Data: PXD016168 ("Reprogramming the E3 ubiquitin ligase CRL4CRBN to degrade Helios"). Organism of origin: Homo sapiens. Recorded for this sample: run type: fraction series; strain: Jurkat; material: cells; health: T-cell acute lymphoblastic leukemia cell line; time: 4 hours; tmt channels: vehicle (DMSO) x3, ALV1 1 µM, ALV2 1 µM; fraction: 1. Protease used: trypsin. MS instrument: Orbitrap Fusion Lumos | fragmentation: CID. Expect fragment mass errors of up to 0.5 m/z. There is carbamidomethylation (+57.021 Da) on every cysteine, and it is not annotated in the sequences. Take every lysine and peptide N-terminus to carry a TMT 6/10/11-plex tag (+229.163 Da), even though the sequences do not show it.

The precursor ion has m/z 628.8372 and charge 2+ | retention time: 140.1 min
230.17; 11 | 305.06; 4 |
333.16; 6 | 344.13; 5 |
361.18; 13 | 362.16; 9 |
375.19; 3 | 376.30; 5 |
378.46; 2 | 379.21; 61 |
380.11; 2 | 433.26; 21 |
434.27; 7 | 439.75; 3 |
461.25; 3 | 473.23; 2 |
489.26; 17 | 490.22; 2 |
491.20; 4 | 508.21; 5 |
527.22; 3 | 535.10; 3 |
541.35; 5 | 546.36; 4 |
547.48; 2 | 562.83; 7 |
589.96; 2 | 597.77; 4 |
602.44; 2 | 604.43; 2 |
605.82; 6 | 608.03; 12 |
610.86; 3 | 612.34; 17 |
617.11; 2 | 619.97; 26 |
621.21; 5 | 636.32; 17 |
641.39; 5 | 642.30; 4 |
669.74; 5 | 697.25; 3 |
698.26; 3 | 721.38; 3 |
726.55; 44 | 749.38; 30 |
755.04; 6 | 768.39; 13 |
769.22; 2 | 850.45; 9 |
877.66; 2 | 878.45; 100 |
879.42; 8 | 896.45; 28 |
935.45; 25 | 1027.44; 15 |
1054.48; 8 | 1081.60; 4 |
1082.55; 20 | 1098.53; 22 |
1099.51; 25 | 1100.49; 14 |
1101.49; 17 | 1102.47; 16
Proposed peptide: MQFLEGFR (0.99)
Modifications: only the fixed ones
Formula: C55[13C]4H90N13[15N]O14S
Calculated mass: 1255.6586 Da
Explained intensity: 53%
Bond coverage: 7 of 7
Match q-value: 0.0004
From protein: E3 ubiquitin-protein ligase UBR1 (UBR1, Q8IWV7)
Neutral mass: 1255.660 Da
Annotation: 305.06 [y(2)-NH3]; 333.16 [a(1)]; 361.18 [b(1)]; 379.21 [y(3)]; 380.11 [y(3) M+1]; 461.25 [a(2)]; 489.26 [b(2)]; 491.20 [y(4)-NH3]; 508.21 [y(4)]; 619.97 [precursor-H2O^2]; 636.32 [b(3)]; 721.38 [a(4)]; 749.38 [b(4)]; 768.39 [y(6)]; 769.22 [y(6) M+1]; 850.45 [a(5)]; 878.45 [b(5)]; 896.45 [y(7)]; 935.45 [b(6)]; 1082.55 [b(7)]